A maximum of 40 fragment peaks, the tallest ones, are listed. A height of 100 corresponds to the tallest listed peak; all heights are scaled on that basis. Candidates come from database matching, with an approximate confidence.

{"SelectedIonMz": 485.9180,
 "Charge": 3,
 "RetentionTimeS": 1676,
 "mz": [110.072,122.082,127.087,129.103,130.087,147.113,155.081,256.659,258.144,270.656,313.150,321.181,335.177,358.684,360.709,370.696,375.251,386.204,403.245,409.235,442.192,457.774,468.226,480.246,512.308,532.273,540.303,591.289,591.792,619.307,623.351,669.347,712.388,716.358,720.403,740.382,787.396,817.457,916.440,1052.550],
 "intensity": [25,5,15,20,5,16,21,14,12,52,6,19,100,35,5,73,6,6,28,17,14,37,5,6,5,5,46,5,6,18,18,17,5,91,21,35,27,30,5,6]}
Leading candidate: RFVHEAPSQEQK
Probability correct: 99%
Theoretical neutral mass: 1454.7266 Da
Mass error: +3.8 ppm
Bonds covered: 8 of 11
Protein's organism: Homo sapiens
Precursor neutral mass: 1454.732 Da
Peak labels: 147.11 y1, 532.27 y4, 619.31 y5, 716.36 y6, 358.68 y6^2+, 787.40 y7, 916.44 y8, 403.25 b3, 540.30 b4, 270.66 b4^2+, 669.35 b5, 335.18 b5^2+, 740.38 b6, 370.70 b6^2+, 591.29 b10^2+, 129.10 y1-18, 130.09 y1-17, 258.14 y2-17, 386.20 y3-18, 375.25 a3, 512.31 a4, 712.39 a6, 480.25 p-17^3+, 313.15 int PSQ, 442.19 int PSQE, 110.07 Imm-H, 591.79 b10^2+ M+1

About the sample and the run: This sample is of Homo sapiens origin. Dissociation method: HCD.